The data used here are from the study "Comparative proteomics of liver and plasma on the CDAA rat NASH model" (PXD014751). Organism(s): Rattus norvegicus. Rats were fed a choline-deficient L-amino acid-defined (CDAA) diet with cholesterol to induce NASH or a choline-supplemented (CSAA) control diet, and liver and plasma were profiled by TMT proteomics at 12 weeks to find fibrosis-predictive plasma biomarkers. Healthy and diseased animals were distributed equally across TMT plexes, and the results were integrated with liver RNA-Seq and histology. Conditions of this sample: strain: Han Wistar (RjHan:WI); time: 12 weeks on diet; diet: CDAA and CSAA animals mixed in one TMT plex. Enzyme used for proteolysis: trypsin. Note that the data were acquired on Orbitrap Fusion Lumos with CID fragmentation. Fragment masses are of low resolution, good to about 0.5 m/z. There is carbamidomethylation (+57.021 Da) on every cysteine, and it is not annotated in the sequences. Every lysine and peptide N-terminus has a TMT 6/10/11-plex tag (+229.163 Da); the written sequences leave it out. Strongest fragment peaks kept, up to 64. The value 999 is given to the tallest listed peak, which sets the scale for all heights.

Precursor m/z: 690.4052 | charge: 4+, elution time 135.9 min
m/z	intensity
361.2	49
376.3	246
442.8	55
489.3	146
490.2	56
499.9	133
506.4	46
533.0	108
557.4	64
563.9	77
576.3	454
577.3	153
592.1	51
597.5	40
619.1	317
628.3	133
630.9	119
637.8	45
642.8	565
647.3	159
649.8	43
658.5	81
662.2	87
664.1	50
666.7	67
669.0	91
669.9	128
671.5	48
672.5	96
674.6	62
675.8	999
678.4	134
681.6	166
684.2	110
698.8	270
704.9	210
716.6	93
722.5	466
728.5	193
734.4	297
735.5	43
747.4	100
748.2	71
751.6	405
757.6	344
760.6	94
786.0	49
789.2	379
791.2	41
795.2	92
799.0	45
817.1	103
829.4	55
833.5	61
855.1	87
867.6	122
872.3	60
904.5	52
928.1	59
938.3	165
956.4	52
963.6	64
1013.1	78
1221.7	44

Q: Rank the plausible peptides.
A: IYLQHNQLKEEAVSASLK - 99%

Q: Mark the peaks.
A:
b13^3 675.8
b12^3 642.8
y3 576.3
b16^3 757.6
b11^3 or b3 619.1
y5 734.4
y1 376.3
b14^3 704.9
b15^3 728.5
y13^2 938.3
y4 647.3
y3 M+1 577.3
y2 489.3
b6^2 499.9
b9^3 533.0
y11^2 817.1
b4 747.4
y10^2 760.6
b17^3 795.2
b13^2 1013.1
b7^2 563.9
b12^2 963.6
y6 833.5
b11^2 928.1
y2 M+1 490.2
b5^2 442.8
y7 904.5
y14^3 671.5
b2 506.4
b9^2 799.0
b8-H2O 1221.7
y5 M+1 735.5

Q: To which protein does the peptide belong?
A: Lumican (Lum, P51886), residues 164 to 181.